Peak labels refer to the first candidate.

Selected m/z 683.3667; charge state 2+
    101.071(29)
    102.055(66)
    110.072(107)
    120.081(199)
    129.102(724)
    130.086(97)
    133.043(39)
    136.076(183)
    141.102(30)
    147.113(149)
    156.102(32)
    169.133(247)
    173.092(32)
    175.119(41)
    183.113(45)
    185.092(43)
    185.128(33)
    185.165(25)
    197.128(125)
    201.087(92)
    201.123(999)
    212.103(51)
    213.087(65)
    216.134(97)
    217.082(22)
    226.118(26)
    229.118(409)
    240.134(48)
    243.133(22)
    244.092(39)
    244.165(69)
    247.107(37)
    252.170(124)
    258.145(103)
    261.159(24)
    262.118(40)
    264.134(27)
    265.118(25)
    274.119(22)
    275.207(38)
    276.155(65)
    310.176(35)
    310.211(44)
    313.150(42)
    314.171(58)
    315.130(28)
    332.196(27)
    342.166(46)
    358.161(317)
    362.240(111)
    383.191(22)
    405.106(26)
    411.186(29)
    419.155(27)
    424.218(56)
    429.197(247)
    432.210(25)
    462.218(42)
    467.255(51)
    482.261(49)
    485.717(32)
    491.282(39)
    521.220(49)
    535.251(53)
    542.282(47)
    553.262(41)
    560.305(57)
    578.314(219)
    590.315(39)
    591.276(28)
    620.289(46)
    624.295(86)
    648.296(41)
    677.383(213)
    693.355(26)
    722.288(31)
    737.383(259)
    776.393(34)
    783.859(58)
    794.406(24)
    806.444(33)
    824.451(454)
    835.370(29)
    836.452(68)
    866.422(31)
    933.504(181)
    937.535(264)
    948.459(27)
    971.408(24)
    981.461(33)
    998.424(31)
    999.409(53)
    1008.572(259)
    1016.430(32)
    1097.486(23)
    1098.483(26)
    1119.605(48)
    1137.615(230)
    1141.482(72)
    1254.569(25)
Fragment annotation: y1 +K (147.113), y2 +K (275.207), y3 +S (362.240), y4 +E (491.282), y5 +S (578.314), y6 +V (677.383), y7 +F (824.451), y8 +L (937.535), y9 +A (1008.572), y10 +E (1137.615), b2 +DI (229.118), b3 +E (358.161), b4 +A (429.197), b5 +L (542.282), y1-H2O (129.102), y1-NH3 (130.086), y5-H2O (560.305), y7-H2O (806.444), y10-H2O (1119.605), b4-H2O (411.186), a2 (201.123), internal EA-CO (173.092), internal AL (185.128), internal EA (201.087), internal SK (216.134), internal SE (217.082), internal IE (243.133), internal LF (261.159), internal IEA (314.171), internal ALF (332.196), internal SESK (432.210), imm E (102.055), imm F (120.081)
Putative peptide: DIEALFVSESKK (confident, 99%)
Modifications: none
Precursor mass error: +0.1 ppm
Share of listed intensity explained: 61%
Bond coverage: 10 of 11
Neutral mass: 1364.719 Da

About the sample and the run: Protease for the digest: trypsin. Measurements were performed with Q Exactive HF-X as the instrument.